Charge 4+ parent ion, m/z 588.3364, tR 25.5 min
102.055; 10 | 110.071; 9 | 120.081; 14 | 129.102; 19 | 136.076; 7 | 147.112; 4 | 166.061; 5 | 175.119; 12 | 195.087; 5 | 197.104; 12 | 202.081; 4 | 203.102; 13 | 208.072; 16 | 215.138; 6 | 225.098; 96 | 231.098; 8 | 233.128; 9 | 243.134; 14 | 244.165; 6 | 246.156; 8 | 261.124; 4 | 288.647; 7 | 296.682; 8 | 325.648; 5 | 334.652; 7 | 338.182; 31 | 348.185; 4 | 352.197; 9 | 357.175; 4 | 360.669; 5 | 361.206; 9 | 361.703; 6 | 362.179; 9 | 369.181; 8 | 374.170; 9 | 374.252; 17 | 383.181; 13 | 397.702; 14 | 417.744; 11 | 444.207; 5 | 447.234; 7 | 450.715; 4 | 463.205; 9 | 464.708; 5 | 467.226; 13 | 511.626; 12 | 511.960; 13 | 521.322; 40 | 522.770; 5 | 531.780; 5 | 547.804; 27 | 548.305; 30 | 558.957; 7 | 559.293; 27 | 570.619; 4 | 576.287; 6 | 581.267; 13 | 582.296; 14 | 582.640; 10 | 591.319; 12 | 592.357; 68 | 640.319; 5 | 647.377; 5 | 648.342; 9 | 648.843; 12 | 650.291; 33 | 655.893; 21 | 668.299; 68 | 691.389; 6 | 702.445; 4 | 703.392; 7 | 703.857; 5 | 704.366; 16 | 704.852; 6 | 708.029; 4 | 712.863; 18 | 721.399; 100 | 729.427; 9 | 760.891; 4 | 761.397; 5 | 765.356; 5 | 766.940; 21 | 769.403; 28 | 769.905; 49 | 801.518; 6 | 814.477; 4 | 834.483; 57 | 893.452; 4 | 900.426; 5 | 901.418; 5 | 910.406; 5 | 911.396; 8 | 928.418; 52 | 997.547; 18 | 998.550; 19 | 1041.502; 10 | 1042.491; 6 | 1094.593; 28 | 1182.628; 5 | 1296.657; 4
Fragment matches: 147.112 y1 +K, 244.165 y2 +P, 801.518 y7, 655.893 y12++, 729.427 y13++ +F, 814.477 y15++ +AV, 463.205 b4, 576.287 b5 +L, 288.647 b5++, 362.179 b6++ +F, 397.702 b7++ +A, 893.452 b8 +V, 447.234 b8++, 129.102 y1-H2O, 647.377 y12-NH3++, 110.071 Imm-H, 120.081 Imm-F
Top hit: HTSHLFAVFPGNQISKLKTPK - 90%
Mods: none | Elemental formula: C109H172N30O28 | Calculated mass: 2349.2957 Da | Error: +8.8 ppm | Bond coverage: 9 of 20 | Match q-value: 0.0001 | From protein: Glycosyl hydrolase (Amuc_1120, B2UR61) | Protein's organism: Akkermansia muciniphila
Likely co-fragmented peptide: SHLENSPYLEAFKAR/3 at m/z 587.97, with 175.119 y1, 225.098 b2, 246.156 y2, 338.182 b3, 374.252 y3, 467.226 b4, 521.322 y4, 581.267 b5, 592.357 y5, 668.299 b6, 721.399 y6, 765.356 b7, 834.483 y7, 928.418 b8, 997.547 y8, 1041.502 b9, 1094.593 y9

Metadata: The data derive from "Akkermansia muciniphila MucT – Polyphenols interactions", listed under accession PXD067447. The material is from Akkermansia muciniphila ATCC BAA-835. The sample: strain: MucT (ATCC BAA-835); material: cells; medium: basal medium; treatment: vehicle control; time: 21 h. The peptides come from proteins digested with trypsin. For these measurements the instrument was Orbitrap Exploris 480 and fragmentation was done by HCD.